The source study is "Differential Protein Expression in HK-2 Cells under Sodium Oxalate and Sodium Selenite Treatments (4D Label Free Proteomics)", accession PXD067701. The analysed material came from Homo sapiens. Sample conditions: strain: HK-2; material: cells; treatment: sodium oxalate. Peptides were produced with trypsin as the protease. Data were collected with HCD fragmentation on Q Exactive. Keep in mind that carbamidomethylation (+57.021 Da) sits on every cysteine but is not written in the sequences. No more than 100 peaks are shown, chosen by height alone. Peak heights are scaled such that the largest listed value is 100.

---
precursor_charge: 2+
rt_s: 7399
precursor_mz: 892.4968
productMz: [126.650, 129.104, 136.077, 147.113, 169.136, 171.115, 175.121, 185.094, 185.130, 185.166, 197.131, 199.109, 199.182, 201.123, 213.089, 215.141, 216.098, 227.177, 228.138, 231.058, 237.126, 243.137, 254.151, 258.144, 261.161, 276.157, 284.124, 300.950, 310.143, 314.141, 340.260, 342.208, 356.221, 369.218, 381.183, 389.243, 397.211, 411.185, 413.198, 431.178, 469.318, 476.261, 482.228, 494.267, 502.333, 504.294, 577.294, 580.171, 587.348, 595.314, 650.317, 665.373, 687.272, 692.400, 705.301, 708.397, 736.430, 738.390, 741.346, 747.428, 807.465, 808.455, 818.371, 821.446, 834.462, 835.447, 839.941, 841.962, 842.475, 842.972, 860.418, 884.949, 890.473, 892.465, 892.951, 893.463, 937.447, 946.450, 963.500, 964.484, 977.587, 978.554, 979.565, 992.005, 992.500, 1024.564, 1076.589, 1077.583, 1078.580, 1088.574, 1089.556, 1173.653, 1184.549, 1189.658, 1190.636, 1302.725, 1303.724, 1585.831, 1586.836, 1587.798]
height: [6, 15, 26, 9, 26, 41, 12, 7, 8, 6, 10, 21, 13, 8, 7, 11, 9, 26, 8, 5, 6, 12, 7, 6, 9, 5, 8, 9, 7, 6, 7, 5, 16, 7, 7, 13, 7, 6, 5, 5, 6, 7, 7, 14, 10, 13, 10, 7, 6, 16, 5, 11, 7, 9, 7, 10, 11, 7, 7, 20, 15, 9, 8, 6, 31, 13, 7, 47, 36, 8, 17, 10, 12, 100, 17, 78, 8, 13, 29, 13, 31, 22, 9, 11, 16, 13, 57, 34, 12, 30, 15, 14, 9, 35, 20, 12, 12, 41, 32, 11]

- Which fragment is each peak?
  175.121	y1 +R
747.428	y6
834.462	y7 +S
963.500	y8 +E
1076.589	y9 +L
1189.658	y10 +I
1302.725	y11 +L
1585.831	y14 +PDA
841.962	y15(2+) +P
199.109	b2 +TP
411.185	b4 +PD
482.228	b5 +A
595.314	b6 +L
708.397	b7 +I
946.450	y8-NH3
577.294	b6-H2O
171.115	a2
284.124	internal PDA
310.143	internal PPD
340.260	internal LIL
356.221	internal ILE
381.183	internal PPDA
397.211	internal PDAL
494.267	internal PPDAL
1303.724	y11 iso1
1586.836	y14 iso1

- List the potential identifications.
  TPPDALILESPFTNIR (confidence 99%)

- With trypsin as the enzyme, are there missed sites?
  No.

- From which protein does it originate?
  Lysophosphatidylserine lipase ABHD12 (ABHD12, Q8N2K0), residues 264 to 279.

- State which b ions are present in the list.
  b2, b4, b5, b6 and b7.